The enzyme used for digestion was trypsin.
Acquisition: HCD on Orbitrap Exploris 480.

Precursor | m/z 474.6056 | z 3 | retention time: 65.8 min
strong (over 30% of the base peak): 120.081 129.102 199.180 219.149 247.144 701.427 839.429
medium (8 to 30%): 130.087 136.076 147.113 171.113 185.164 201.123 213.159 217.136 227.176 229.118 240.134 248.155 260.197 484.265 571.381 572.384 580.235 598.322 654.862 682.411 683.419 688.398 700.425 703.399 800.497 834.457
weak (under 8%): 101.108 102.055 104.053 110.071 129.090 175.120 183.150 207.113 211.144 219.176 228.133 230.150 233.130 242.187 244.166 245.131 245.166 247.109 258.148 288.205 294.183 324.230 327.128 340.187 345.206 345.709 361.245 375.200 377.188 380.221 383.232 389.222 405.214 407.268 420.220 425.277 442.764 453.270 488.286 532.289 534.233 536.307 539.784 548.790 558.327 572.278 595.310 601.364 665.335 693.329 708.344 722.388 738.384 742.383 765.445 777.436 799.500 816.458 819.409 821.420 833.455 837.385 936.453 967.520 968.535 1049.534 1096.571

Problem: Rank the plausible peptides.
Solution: IIVEKPFGYDLK [high, 99%]

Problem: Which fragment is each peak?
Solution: 101.108: imm. K, 102.055: imm. E, 120.081: imm. F, 129.102: y1-18, 130.087: y1-17, 136.076: imm. Y, 147.113: y1, 199.180: a2, 227.176: b2, 242.187: y2-18, 260.197: y2, 420.220: y7^2, 442.764: b8^2, 484.265: y8^2, 539.784: y9-18^2, 548.790: y9^2, 595.310: y5, 598.322: y10^2, 654.862: y11^2, 693.329: int(PFGYDL), 742.383: y6, 821.420: y7-18, 839.429: y7, 967.520: y8, 1096.571: y9

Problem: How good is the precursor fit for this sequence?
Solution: Computed m/z 474.6061, giving -1.1 ppm error.

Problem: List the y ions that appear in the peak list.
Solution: y1, y2, y5, y6, y7, y8, y9, y10 and y11.

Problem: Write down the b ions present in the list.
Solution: b2 and b8.